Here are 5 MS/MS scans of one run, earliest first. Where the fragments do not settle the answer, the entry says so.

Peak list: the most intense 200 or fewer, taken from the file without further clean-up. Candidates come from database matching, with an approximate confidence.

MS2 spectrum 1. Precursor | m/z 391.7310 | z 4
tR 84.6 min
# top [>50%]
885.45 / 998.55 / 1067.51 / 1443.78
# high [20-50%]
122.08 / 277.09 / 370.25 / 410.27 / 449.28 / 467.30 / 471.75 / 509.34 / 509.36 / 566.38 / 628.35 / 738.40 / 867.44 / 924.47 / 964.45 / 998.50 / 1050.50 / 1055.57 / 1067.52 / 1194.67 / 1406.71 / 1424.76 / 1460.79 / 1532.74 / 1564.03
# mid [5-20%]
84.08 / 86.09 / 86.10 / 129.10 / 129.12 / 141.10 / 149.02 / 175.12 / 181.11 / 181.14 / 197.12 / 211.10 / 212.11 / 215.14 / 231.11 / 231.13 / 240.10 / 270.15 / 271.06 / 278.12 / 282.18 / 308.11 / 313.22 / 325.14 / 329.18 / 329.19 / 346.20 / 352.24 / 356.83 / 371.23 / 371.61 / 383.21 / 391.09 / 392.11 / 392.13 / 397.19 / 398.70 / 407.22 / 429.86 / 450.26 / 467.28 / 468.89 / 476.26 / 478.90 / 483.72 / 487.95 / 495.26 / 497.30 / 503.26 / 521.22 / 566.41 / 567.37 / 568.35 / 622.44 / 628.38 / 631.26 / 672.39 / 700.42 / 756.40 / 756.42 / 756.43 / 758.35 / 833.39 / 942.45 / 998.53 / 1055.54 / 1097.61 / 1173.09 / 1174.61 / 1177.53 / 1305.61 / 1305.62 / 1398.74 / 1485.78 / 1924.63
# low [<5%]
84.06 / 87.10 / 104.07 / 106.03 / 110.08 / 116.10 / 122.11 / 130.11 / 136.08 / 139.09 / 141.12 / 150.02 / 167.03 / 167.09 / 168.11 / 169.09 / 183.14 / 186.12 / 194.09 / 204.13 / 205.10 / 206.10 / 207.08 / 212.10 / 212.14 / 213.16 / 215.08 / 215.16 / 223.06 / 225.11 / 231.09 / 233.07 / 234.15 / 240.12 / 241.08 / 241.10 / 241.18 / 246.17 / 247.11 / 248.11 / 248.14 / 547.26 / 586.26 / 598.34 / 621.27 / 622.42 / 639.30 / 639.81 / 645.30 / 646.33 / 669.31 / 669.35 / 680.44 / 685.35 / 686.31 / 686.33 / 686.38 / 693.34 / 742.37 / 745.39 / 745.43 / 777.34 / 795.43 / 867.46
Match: [+57.0215]-KIAPVIEQTSHKR (very low); else K[+57.0215]IAPVIEQTSHKR (very low)
Localization is not certain.
Observed mass: 1562.895 Da
Peaks accounted for (first sequence):
84.08 → imm. K-NH3
129.12 → imm. R
141.10 → b2-H2O++
175.12 → y1
186.12 → b1
234.15 → b4++
282.18 → b2-NH3
352.24 → b3-H2O
370.25 → b3
449.28 → b4-H2O
450.26 → b4-NH3
467.30 → b4
566.38 → b5
628.35 → y5
686.38 → b12-H2O++
738.40 → y6-H2O
756.42 → y6
867.44 → y7-H2O
885.45 → y7
998.53 → y8
1097.61 → y9
1194.67 → y10

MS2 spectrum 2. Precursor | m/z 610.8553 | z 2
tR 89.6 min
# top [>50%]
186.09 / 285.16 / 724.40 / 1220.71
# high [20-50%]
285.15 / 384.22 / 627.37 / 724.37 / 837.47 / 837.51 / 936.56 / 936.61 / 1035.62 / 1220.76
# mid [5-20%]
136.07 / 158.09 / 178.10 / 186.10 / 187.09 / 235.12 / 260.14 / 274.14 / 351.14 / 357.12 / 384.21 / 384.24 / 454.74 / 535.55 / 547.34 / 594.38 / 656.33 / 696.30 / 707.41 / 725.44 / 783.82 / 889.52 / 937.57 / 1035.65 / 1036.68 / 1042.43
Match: [+57.0215]-GAVVLPHGTGKK (moderate)
Observed mass: 1219.696 Da
Peaks accounted for:
158.09 → a2
186.09 → b2
187.09 → b2 iso1
235.12 → PH internal
285.16 → b3
384.22 → b4
594.38 → b6
627.37 → y6
707.41 → y7-NH3
724.40 → y7
837.51 → y8
889.52 → b9
936.56 → y9
937.57 → y9 iso1
1035.62 → y10
1220.71 → precursor

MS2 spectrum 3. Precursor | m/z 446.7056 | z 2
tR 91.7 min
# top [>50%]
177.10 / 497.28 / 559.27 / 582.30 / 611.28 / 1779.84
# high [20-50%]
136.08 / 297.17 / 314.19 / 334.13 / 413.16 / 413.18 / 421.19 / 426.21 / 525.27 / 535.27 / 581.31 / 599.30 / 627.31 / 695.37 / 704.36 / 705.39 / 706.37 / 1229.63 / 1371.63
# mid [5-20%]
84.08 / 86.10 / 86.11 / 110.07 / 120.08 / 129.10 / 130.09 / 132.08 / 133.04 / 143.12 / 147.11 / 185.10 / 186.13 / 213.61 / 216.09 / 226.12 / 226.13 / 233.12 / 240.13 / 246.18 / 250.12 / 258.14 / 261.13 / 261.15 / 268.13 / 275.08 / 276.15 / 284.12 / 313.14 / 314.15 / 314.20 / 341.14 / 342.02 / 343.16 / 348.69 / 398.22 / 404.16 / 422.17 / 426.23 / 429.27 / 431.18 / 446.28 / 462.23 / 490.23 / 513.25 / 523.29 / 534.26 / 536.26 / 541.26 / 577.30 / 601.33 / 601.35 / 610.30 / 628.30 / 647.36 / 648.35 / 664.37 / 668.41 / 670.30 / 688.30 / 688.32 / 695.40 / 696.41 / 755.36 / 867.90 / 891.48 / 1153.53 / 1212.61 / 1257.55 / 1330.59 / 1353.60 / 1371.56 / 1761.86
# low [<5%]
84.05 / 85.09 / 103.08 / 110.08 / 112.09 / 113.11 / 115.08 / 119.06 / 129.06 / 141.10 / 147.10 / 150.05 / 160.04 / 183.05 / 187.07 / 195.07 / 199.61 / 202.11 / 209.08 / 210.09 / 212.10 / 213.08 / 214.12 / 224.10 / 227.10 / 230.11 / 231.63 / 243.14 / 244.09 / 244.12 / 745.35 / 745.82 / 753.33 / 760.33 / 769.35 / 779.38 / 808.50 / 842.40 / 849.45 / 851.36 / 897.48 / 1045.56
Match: [+57.0215]-FEPGEEK (low)
Observed mass: 891.397 Da
Peaks accounted for:
84.08 → imm. K-NH3
129.10 → y1-H2O
130.09 → y1-NH3
147.11 → y1
177.10 → a1
258.14 → y2-H2O
276.15 → y2
334.13 → b2
413.18 → b3-H2O
431.18 → b3
462.23 → y4
541.26 → y5-H2O
559.27 → y5
670.30 → y6-H2O
688.32 → y6

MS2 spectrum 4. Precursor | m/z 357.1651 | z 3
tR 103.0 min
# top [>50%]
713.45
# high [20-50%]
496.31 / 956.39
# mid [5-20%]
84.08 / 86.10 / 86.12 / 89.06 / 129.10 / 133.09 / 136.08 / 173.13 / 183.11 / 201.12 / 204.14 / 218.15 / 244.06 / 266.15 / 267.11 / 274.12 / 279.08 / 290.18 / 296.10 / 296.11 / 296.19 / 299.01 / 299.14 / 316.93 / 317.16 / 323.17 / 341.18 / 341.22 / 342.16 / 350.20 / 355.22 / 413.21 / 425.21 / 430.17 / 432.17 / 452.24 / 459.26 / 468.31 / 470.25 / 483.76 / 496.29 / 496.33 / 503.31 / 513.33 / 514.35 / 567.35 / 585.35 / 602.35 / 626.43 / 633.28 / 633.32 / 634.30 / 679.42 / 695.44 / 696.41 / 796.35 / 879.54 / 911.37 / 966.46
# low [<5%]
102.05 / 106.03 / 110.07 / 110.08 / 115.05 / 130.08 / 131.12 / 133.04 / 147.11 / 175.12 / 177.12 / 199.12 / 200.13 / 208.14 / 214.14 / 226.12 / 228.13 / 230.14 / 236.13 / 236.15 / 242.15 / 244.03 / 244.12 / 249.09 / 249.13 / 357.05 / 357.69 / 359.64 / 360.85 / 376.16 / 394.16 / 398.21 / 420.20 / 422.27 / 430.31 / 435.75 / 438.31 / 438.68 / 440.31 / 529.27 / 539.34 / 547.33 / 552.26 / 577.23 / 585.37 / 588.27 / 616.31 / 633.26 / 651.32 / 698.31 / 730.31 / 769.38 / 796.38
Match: IC[+57.0215]YYEH[+57.0215]K (low)
Observed mass: 1068.473 Da
Peaks accounted for:
102.05 → imm. E
129.10 → y1-H2O
130.08 → y1-NH3
133.04 → imm. C(cam)
136.08 → imm. Y
147.11 → y1
274.12 → b2
317.16 → y4++
341.18 → y2
452.24 → y3-H2O
470.25 → y3
633.28 → y4
796.35 → y5
956.39 → y6

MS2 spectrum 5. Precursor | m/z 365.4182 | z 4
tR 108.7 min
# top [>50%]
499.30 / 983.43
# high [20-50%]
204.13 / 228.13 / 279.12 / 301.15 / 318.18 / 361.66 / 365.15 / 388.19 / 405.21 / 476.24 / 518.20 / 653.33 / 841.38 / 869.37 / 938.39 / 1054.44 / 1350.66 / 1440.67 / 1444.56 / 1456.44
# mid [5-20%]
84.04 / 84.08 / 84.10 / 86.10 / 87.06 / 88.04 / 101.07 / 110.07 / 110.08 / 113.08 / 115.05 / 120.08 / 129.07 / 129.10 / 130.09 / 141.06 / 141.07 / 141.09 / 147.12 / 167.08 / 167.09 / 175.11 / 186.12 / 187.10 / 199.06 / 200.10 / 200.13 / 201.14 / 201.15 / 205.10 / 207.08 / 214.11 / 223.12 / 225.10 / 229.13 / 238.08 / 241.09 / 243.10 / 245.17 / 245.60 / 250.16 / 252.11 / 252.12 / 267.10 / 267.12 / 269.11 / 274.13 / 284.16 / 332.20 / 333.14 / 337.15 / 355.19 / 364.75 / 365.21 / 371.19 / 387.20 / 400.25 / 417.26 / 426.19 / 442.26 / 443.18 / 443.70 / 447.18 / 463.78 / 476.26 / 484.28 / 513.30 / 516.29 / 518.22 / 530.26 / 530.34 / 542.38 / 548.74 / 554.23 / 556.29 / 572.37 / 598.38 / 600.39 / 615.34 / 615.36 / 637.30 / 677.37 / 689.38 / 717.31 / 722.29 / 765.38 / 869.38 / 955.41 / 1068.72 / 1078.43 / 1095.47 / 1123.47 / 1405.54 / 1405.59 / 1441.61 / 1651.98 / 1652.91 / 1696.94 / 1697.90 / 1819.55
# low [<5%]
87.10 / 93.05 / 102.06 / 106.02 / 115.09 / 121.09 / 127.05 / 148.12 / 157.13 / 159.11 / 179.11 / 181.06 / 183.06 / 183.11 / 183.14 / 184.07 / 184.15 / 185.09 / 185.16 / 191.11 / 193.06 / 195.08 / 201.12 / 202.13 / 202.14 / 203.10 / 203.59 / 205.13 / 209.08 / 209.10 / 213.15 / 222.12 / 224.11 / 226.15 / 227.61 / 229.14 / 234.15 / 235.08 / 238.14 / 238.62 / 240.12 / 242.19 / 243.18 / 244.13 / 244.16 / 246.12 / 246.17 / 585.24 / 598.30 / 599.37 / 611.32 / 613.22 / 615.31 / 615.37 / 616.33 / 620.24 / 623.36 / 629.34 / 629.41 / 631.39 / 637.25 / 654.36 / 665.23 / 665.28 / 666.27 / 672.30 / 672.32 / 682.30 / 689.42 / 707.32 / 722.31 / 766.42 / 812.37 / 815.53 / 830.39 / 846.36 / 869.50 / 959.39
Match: HEGH[+57.0215]FGFNASNGK (low); else [+57.0215]-HEGHFGFNASNGK (very low); else H[+57.0215]EGHFGFNASNGK (very low)
Localization is not certain.
Observed mass: 1457.644 Da
Peaks accounted for (first sequence):
84.04 → imm. E-H2O
84.08 → imm. K-NH3
87.06 → imm. N
102.06 → imm. E
120.08 → imm. F
129.10 → y1-H2O
130.09 → y1-NH3
147.12 → y1
186.12 → y2-H2O
187.10 → y2-NH3
203.10 → y4++
204.13 → y2
205.13 → y2 iso1
238.62 → y5++
267.10 → b2
301.15 → y3-NH3
318.18 → y3
333.14 → b5++
361.66 → b6++
387.20 → y4-H2O
388.19 → y4-NH3
405.21 → y4
426.19 → b7-H2O++
476.24 → y5
518.22 → b4
665.28 → b5
722.29 → b6
841.38 → a7
869.37 → b7
955.41 → a8
983.43 → b8
1054.44 → b9
1123.47 → b10-H2O

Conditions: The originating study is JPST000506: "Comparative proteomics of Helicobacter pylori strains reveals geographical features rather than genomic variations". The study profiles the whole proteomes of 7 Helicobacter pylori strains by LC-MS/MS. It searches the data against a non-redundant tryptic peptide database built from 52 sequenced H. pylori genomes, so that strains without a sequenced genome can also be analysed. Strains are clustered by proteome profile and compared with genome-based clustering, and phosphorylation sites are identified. Bacterial cell lysates digested with trypsin, with phosphopeptide analysis; LC-MS/MS on Q Exactive and TripleTOF 5600 instruments. Experimental condition: organism: Helicobacter pylori. Enzyme: trypsin.